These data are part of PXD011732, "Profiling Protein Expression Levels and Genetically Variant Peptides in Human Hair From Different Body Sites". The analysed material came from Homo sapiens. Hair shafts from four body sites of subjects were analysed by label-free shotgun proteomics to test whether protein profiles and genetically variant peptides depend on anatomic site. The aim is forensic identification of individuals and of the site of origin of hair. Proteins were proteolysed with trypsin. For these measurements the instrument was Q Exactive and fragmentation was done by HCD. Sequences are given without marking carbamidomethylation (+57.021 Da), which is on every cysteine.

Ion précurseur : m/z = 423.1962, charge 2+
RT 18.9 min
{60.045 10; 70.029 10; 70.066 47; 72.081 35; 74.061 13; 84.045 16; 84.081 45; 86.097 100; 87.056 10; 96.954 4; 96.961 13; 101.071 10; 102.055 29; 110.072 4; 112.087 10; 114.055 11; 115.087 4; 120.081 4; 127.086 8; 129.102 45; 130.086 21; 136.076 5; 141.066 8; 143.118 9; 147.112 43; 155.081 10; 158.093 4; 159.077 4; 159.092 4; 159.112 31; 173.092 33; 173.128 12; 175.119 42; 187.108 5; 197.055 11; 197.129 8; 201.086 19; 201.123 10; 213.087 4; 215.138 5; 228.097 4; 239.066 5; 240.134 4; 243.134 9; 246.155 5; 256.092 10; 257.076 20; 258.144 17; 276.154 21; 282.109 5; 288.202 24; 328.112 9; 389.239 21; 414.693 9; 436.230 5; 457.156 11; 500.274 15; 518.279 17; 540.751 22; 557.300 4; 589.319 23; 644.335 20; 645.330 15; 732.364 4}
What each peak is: 147.112: y1 +K | 389.239: y3 +EI | 518.279: y4 +E | 213.087: b2 +[Delta:H(2)C(2)]-EG | 328.112: b3 +D | 457.156: b4 +E | 129.102: y1-H2O | 130.086: y1-NH3 | 500.274: y4-H2O | 84.045: immonium E-H2O | 84.081: immonium K-NH3 | 86.097: immonium L/I | 102.055: immonium E
Sequences that fit: {"[Delta:H(2)C(2)]-EGDEEIK": "55%", "[Delta:H(2)C(2)]-EGDEIEK": "30%"}
Measured neutral mass: 844.378 Da